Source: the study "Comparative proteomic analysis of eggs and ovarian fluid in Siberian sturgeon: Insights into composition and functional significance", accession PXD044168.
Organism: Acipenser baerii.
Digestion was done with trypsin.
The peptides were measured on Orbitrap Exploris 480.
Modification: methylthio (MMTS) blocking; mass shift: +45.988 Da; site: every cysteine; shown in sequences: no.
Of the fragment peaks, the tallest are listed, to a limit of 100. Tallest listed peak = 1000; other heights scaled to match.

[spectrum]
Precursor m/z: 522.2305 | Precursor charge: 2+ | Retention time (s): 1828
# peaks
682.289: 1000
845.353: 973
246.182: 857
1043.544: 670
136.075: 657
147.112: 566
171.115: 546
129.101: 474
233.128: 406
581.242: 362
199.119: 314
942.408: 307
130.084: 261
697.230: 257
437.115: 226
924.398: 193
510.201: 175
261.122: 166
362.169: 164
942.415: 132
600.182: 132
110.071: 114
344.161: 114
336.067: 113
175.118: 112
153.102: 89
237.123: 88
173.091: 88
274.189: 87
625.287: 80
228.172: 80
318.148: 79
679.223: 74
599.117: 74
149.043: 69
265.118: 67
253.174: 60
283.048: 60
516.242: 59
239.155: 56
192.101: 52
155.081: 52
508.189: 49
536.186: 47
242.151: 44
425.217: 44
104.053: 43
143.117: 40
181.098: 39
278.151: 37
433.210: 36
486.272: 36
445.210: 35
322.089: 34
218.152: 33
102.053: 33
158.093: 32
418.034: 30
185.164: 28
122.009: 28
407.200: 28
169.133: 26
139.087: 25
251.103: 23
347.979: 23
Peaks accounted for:
147.112 y1 +K
246.182 y2 +V
510.201 y4 +CD
581.242 y5 +A
682.289 y6 +T
845.353 y7 +Y
942.408 y8 +P
362.169 b3 +TPY
129.101 y1-H2O
228.172 y2-H2O
924.398 y8-H2O
181.098 b2-H2O
344.161 b3-H2O
445.210 b4-H2O
516.242 b5-H2O
171.115 a2
155.081 internal TA-H2O
173.091 internal TA
233.128 internal PY-CO
237.123 internal YT-CO
261.122 internal PY
265.118 internal YT
322.089 internal TAC
336.067 internal ACD
433.210 internal PYTA
437.115 internal TACD
697.230 internal PYTACD
136.075 Imm-Y
Putative peptide: TPYTACDVK
Confidence: confident, 99%
Other contenders: none
PTMs: only the fixed ones
Chemical formula: C44H70N10O15S2
Error: +0.1 ppm
Bond coverage: 7 of 8
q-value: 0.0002